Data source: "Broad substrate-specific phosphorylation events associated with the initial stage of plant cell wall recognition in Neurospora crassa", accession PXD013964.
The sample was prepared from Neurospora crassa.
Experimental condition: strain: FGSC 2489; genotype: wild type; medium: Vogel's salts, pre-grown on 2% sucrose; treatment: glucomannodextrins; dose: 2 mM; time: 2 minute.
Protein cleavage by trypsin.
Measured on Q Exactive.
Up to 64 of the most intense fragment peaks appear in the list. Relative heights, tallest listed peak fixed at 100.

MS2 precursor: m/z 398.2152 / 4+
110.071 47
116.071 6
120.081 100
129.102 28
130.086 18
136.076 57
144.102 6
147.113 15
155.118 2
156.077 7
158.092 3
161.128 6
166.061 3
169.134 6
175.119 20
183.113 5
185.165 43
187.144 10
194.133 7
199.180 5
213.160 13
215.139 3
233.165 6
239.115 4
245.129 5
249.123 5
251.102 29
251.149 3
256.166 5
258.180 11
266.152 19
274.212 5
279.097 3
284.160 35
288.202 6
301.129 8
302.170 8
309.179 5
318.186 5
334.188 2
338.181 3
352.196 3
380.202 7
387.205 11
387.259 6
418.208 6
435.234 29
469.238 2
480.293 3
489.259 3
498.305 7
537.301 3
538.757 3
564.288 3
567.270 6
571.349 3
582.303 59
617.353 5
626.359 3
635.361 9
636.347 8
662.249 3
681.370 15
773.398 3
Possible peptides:
1) ISTIVDYYHTIHK, 0.90
Modified residues: none
Calculated mass: 1588.8249 Da
Mass error: +4.2 ppm
Bonds covered: 5 of 12
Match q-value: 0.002
Organism: Neurospora crassa
Stretches of unproven order: I1-T3, I4-V5, D6-Y8, T10-H12
Fragment assignments: immonium H (110.071) | y1-H2O (129.102) | y1-NH3 (130.086) | immonium Y (136.076) | y1 (147.113) | b2-H2O (183.113) | b3-H2O (284.160) | b3 (302.170) | y5-H2O++ (309.179) | y5++ (318.186) | internal HTI-H2O (334.188) | internal HTI (352.196) | y4-H2O (480.293) | internal HTIH (489.259) | y4 (498.305) | y8++ (538.757) | y5-H2O (617.353) | y5 (635.361)